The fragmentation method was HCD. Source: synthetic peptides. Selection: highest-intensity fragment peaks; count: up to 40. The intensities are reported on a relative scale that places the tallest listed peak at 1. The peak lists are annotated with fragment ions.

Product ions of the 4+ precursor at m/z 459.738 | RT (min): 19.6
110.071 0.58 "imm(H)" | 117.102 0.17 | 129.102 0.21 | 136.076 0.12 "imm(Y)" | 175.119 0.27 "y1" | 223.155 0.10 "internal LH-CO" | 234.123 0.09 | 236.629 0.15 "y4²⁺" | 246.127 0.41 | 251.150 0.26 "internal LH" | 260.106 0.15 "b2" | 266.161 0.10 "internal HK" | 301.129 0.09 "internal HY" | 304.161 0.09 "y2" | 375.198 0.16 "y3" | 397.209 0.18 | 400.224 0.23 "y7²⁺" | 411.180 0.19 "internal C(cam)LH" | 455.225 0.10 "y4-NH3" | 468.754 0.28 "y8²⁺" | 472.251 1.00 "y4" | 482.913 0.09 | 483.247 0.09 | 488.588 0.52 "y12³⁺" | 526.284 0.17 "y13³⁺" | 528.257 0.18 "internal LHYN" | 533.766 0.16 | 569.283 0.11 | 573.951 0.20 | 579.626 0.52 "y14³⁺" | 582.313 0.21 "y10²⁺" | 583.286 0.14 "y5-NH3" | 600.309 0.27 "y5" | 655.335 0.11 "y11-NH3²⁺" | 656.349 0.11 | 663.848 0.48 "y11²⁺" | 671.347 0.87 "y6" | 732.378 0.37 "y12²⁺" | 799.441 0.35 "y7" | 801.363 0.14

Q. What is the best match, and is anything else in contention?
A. VC(cam)LHYNLHKAQPAER (confident, 99%)

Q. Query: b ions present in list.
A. b2.

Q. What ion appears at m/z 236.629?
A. m/z 236.629 corresponds to y4²⁺, i.e. the last 4 residues (PAER), charge 2+.